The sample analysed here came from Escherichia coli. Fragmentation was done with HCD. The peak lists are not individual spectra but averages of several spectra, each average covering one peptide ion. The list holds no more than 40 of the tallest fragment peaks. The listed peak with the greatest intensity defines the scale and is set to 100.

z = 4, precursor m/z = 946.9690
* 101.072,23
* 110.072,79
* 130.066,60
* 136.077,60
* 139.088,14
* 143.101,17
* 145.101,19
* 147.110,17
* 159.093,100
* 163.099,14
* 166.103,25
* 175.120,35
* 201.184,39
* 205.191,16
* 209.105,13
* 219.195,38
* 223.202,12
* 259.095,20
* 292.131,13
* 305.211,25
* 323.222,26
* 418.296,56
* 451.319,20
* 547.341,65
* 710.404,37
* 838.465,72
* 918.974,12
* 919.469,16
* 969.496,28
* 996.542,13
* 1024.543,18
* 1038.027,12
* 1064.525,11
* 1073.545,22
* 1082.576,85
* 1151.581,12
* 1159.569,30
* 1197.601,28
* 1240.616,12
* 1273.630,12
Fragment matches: 175.12 -> y1 | 1082.58 -> y10 | 1197.60 -> y11 | 918.97 -> y17(2+) | 969.50 -> y18(2+) | 1038.03 -> y19(2+) | 1073.55 -> y20(2+) | 1159.57 -> y22(2+) | 418.30 -> b1 | 547.34 -> b2 | 710.40 -> b3 | 838.47 -> b4 | 1024.54 -> b5 | 1240.62 -> b7 | 996.54 -> a5 | 209.11 -> int(AH) | 292.13 -> int(YQ) | 101.07 -> Q immonium | 110.07 -> H immonium | 136.08 -> Y immonium | 159.09 -> W immonium | 305.21 -> cleaved tag | 919.47 -> y17(2+) M+1
Proposed sequence: [iTRAQ8plex]-LEYQWTN[Deamidated]NIGDAHTIGTRPDN[Deamidated]GMLSLGVSYR (likely) or [iTRAQ8plex]-LEYQWTNN[Deamidated]IGDAHTIGTRPDN[Deamidated]GMLSLGVSYR (long shot)
Same sequence; the site is what is uncertain.
Protein: Outer membrane protein A (ompA, P0A910) | Location: 160-190